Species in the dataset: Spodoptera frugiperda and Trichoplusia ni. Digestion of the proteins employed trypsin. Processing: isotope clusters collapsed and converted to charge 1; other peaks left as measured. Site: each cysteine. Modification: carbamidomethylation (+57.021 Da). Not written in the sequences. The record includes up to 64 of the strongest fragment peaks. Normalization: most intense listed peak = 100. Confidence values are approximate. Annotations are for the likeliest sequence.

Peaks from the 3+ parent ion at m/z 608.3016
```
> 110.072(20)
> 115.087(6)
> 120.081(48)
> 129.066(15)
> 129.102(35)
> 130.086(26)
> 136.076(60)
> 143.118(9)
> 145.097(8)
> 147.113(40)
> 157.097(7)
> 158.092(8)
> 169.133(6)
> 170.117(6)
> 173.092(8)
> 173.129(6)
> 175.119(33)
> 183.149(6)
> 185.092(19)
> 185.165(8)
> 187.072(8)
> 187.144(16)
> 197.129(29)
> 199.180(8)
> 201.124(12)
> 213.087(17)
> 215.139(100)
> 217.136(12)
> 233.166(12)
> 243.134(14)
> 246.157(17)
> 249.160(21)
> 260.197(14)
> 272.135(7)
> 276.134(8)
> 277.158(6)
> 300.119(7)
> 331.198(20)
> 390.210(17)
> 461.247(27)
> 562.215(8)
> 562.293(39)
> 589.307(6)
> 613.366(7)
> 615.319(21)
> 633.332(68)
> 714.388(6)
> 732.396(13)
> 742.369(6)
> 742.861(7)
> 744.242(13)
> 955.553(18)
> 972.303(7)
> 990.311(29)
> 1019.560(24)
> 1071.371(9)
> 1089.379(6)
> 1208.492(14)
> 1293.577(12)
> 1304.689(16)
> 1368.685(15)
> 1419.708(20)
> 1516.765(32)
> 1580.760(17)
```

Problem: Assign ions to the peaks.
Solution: immonium F 120.081, y1-H2O 129.102, y1-NH3 130.086, y1 147.113, y3(2+) 187.144, a2 215.139, b2 243.134, y2 260.197, int. PDS 300.119, int. PDSFD 562.215, y8-CH4SO 955.553, y8 1019.560, y11-CH4SO 1304.689, y11 1368.685, y12-CH4SO 1419.708, y13-CH4SO 1516.765, y13 1580.760

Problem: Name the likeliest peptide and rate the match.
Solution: EIPDSFDLRDDM[+15.9949]LLK, high, 99%

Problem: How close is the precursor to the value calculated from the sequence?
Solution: By calculation the m/z is 608.3012, which means an error of +0.6 ppm.

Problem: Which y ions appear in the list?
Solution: y1, y2, y3, y8, y11 and y13.

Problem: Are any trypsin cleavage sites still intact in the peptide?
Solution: No cut occurred after R9, so the count is 1.

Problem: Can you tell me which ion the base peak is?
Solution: mz=215.139; ion=a2; description=the first 2 residues (EI), charge 1+, minus CO